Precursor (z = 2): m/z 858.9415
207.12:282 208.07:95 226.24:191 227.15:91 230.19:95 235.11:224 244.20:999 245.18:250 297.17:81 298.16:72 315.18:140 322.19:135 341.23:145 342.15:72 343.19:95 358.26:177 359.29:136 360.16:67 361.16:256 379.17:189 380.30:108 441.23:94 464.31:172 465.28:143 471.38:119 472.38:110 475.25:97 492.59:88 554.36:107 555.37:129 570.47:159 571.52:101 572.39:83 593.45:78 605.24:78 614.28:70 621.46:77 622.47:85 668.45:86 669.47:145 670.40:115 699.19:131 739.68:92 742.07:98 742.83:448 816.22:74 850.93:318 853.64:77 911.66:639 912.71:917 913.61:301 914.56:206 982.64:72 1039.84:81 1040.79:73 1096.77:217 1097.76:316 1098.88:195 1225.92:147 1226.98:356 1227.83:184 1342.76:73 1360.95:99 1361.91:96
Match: SFSGIEGKPEDVLNPK
P(correct): 0.99
Molecular formula: C76H121N19O26
Theoretical neutral mass: 1715.8730 Da
Share of listed intensity explained: 43%
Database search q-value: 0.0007
Observed mass: 1715.868 Da
Residues whose order the peaks leave open: S1-F2, P9-D11, P15-K16
Ion assignments: 244.20 y2, 911.66 y8, 850.93 precursor-NH3²⁺, 207.12 a2, 361.16 b4-H2O, 235.11 b2, 1096.77 y10, 226.24 y2-H2O, 379.17 b4, 358.26 y3, 464.31 a5, 570.47 y5, 1225.92 y11, 341.23 y3-NH3, 322.19 b3, 471.38 y4, 742.07 y14²⁺, 668.45 y6-NH3, 1039.84 y9, 593.45 a6, 621.46 b6, 1342.76 b13-NH3

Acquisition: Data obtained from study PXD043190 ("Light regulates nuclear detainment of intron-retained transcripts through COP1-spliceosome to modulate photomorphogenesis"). The biological source of the sample is Arabidopsis thaliana. Sample conditions: genotype: DCS4 overexpression (Flag tag); treatment: immunoprecipitation bait DCS4 (Flag tag). Protein digestion was performed with trypsin. Run on Orbitrap Fusion, fragmented with HCD. The fragment scans are low resolution (about ±0.5 m/z).